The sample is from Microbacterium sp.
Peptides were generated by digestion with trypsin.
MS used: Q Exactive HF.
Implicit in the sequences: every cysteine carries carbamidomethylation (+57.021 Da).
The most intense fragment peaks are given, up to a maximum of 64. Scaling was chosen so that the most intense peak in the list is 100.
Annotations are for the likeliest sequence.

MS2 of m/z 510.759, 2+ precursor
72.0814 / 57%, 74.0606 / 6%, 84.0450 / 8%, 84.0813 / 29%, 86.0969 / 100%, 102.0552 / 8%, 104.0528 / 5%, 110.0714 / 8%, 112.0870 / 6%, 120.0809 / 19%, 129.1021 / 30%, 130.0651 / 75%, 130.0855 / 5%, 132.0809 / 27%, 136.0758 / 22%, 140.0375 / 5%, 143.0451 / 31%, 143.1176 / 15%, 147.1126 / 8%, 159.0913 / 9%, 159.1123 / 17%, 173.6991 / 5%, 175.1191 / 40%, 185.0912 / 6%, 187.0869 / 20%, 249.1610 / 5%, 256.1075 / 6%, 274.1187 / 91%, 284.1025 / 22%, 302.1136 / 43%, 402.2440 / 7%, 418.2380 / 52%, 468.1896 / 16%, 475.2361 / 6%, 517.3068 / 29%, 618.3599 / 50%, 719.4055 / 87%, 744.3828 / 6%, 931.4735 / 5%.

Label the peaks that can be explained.
y1: 175.1191
y4: 418.2380
y5: 517.3068
y6: 618.3599
y7: 719.4055
b2: 302.1136
b2-H2O: 284.1025
a2: 274.1187
immonium V: 72.0814
immonium T: 74.0606
immonium R-NH3: 112.0870
immonium W: 159.0913

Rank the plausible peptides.
#1 DWTTVAATR [99%]

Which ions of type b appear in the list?
b2.

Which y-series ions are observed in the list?
y1, y4, y5, y6 and y7.